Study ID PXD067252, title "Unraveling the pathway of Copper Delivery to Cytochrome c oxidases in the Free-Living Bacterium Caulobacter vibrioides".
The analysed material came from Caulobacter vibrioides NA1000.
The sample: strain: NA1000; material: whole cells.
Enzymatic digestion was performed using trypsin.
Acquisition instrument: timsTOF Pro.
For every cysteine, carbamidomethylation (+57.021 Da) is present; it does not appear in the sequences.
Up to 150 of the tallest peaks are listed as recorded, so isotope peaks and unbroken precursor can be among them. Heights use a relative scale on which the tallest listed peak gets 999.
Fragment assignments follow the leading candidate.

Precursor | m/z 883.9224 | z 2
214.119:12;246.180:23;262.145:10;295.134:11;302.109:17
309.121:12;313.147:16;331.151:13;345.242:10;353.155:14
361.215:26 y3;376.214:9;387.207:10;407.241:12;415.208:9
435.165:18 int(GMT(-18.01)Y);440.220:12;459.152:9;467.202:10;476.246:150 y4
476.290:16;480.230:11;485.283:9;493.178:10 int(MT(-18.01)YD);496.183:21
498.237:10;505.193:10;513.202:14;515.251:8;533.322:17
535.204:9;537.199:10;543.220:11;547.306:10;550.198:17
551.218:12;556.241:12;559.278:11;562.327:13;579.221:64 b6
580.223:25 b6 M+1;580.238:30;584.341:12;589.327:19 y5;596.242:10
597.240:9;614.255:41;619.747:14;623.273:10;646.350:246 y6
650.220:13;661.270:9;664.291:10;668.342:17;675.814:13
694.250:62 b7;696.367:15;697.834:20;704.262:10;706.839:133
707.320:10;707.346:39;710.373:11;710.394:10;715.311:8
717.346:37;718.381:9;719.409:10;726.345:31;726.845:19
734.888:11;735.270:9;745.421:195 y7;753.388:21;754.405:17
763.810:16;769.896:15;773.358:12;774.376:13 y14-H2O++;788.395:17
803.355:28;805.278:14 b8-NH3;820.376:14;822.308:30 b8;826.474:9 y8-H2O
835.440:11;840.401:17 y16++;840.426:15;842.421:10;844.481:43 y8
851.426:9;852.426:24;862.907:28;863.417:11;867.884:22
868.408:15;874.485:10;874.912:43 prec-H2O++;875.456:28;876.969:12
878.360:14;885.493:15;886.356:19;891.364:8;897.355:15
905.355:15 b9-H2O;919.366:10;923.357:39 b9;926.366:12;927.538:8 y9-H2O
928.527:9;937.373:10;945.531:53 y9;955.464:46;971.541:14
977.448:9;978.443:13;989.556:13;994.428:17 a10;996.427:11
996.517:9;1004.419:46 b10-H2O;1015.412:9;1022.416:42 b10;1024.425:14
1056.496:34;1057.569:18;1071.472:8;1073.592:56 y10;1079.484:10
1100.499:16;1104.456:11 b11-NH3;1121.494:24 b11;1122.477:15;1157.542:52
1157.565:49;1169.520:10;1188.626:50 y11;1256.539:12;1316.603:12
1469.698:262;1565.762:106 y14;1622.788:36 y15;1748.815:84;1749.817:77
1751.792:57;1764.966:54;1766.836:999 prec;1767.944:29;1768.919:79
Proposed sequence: SGGMT(-18.01)YDQTVVGLDVSR
Estimated confidence: likely, 80%
Runners-up: n/a
Observed mass: 1765.830 Da